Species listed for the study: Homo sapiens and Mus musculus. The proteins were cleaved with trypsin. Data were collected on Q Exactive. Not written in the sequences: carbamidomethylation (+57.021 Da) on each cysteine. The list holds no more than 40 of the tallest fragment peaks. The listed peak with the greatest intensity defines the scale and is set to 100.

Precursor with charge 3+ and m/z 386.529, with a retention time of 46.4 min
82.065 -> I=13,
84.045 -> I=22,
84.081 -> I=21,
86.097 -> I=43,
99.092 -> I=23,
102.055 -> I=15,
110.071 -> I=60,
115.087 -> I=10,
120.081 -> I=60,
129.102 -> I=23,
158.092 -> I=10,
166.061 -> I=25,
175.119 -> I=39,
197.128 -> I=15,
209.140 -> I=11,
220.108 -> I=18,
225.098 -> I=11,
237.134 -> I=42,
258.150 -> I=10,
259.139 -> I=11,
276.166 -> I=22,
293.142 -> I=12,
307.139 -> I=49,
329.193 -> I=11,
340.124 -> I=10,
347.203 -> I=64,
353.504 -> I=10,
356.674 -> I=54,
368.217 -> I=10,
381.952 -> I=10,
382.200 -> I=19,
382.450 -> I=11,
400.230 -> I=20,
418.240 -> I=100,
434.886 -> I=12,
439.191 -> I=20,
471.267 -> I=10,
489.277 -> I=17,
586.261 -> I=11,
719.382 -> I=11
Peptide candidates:
1) VHSDFT[-18.0106]AAATR - 90%
PTMs: dehydration on T6
Calculated mass: 1156.5625 Da
Share of listed intensity explained: 57%
Bonds covered: 9 of 10
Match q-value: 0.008
Precursor neutral mass: 1156.565 Da
Order not fixed by the main ion series: S3-D4
Interpreted peaks: 110.071 Imm-H; 120.081 Imm-F; 158.092 y1-NH3+; 175.119 y1+; 209.140 a2+; 225.098 int. HS; 237.134 b2+; 259.139 y2-NH3+; 276.166 y2+; 329.193 y3-H2O+; 340.124 int. HSD; 347.203 y3+; 353.504 y10+++; 400.230 y4-H2O+; 418.240 y4+; 439.191 b4+; 471.267 y5-H2O+; 489.277 y5+; 586.261 b5+; 719.382 y7+